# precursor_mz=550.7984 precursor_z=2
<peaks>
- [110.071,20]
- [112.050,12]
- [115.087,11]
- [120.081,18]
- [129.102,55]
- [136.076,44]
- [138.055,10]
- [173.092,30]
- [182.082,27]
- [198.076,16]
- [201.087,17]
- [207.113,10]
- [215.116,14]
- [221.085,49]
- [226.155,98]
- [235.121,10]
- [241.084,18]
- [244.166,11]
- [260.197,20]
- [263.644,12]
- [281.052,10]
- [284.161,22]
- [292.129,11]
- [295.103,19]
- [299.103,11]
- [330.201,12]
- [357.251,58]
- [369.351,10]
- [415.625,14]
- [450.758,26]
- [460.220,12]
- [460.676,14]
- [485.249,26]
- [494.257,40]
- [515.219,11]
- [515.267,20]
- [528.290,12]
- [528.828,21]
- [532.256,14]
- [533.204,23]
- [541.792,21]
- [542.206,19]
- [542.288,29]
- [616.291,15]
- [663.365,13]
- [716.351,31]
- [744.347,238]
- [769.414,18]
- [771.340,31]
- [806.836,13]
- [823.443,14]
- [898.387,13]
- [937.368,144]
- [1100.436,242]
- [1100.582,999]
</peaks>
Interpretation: AEQRMQPKI (0.98)
Modified residues: none; Molecular formula: C46H81N15O14S; Theoretical neutral mass: 1099.5808 Da; Matched intensity: 19%; Measured neutral mass: 1099.582 Da
Ion assignments: 173.09: a(2), 201.09: b(2), 260.20: y(2), 357.25: y(3), 450.76: y(7)++, 485.25: b(4), 541.79: parent-H2O++, 542.29: parent-NH3++, 616.29: b(5), 716.35: a(6), 744.35: b(6)

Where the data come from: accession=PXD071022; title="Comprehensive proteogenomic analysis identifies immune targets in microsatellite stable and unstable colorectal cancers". Material from Homo sapiens was analysed. Sample conditions: material: primary tumor tissue (large intestine); clinical group: mucinous adenocarcinoma; extract: HLA class I peptides (W6/32 immunoprecipitation). The workflow contained no protease digestion step. Data acquired on Orbitrap Ascend.